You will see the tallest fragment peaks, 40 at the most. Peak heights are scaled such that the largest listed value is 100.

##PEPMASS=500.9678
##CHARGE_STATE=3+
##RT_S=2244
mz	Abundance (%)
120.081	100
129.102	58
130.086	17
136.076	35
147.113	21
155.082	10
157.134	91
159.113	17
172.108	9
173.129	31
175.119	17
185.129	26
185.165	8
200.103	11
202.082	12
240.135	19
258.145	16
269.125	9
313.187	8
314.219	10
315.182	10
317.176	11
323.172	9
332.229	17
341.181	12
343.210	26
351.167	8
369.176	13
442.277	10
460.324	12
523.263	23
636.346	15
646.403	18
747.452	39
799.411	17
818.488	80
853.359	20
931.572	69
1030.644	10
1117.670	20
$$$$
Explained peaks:
y1+ 147.113
y3+ 332.229
y4+ 460.324
y5+ 646.403
y6+ 747.452
y7+ 818.488
y8+ 931.572
y9+ 1030.644
y10+ 1117.670
b2+ 185.129
b3+ 313.187
y1-H2O+ 129.102
y1-NH3+ 130.086
y3-H2O+ 314.219
a2+ 157.134
int QA-CO 172.108
int QA 200.103
int ASV-H2O 240.135
int ASV 258.145
int WK 315.182
Leading candidate: ALQASVLATWKGKK [near certain, 99%]
Bond coverage: 11 of 13 | Protein match: Fructose-bisphosphate aldolase (P53442) | Species: Schistosoma mansoni

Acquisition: Taxonomy: Schistosoma mansoni. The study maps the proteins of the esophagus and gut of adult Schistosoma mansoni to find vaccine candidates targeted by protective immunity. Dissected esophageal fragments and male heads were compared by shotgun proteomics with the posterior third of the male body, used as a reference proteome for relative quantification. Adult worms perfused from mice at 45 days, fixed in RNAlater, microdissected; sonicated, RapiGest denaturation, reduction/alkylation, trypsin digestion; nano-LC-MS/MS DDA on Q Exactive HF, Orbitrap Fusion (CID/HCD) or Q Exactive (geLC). Recorded for this sample: material: esophageal fragment; time: adult, 45 days after mouse infection. Proteolysis: trypsin.